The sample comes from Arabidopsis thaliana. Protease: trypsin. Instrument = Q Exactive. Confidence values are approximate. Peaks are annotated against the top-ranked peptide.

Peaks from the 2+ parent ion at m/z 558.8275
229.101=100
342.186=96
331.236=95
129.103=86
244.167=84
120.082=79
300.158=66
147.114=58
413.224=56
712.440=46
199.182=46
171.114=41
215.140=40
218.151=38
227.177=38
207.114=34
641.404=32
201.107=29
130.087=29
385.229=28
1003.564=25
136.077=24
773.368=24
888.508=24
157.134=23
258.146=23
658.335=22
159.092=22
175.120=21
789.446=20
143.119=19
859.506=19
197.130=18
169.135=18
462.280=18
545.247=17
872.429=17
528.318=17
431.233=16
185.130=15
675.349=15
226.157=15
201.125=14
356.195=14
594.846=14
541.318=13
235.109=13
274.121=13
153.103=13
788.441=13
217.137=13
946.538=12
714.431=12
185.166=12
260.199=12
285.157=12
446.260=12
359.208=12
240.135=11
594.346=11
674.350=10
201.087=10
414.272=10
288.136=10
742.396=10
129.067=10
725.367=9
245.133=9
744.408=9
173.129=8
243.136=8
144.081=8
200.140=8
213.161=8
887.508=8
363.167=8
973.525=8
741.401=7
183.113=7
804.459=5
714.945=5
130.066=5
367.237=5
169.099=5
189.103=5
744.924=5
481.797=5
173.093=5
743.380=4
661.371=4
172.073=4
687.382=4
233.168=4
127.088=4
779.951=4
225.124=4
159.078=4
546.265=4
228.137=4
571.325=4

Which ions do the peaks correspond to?
147.114 -> y1 +K, 244.167 -> y2 +P, 414.272 -> y4 +GL, 528.318 -> y5 +N, 641.404 -> y6 +L, 712.440 -> y7 +A, 859.506 -> y8 +F, 946.538 -> y9 +S, 1003.564 -> y10 +G, 171.114 -> b2 +LG, 258.146 -> b3 +S, 129.103 -> y1-H2O, 130.087 -> y1-NH3, 226.157 -> y2-H2O, 153.103 -> b2-H2O, 240.135 -> b3-H2O, 571.325 -> b6-H2O, 742.396 -> b8-H2O, 743.380 -> b8-NH3, 143.119 -> a2, 285.157 -> LNG internal, 356.195 -> ALNG internal, 363.167 -> GSFA internal, 120.082 -> Imm-F

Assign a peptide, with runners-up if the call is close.
LGSFALNGLPK
Posterior probability: 99%

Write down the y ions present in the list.
y1, y2, y4, y5, y6, y7, y8, y9 and y10.

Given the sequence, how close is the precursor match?
Error in ppm: +5.9 (calculated m/z 558.8242).